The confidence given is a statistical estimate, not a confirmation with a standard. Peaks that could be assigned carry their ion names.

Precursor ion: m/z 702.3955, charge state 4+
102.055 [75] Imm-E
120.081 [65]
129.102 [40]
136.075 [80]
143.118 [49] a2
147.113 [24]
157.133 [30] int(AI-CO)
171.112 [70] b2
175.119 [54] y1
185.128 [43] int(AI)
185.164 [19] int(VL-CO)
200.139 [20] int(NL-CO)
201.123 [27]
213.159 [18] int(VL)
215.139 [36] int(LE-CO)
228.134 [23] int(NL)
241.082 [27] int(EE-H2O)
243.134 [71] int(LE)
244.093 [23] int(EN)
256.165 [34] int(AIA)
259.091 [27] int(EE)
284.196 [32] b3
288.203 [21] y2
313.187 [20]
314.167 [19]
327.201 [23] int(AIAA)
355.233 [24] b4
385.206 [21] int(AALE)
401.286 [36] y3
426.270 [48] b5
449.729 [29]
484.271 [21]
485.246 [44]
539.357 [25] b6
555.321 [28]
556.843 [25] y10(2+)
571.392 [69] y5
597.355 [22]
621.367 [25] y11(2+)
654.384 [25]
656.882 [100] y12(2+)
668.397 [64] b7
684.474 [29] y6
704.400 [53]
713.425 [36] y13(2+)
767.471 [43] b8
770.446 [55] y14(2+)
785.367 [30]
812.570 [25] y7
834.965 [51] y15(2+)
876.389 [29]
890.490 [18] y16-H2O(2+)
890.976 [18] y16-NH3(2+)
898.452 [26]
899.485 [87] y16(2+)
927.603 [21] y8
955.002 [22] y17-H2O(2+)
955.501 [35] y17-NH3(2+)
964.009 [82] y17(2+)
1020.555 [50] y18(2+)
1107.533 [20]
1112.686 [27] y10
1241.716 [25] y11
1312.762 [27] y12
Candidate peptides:
#1 VAIAALEVLEEENLAENADKLGIILR	0.99
Elemental formula: C124H212N32O41
Calculated mass: 2805.5488 Da
Precursor error: +1.5 ppm
Bond coverage: 22 of 25
Source protein: Ornithine aminotransferase, mitochondrial (OAT, P04181)
Position in protein: 332-357
Protein's organism: Homo sapiens
Measured neutral mass: 2805.553 Da

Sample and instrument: The sample is from Homo sapiens. The study asks how cell context and receptor type shape phosphorylation dynamics of the MEK/ERK module after hepatocyte growth factor or interleukin-6 stimulation. Primary hepatocytes are compared with the HaCaT cell line, combining quantitative mass spectrometry of ERK phospho-forms with dynamic modelling. The approach is also applied to human hepatocellular carcinoma samples. Peptides were produced with trypsin as the protease. Acquired with HCD fragmentation.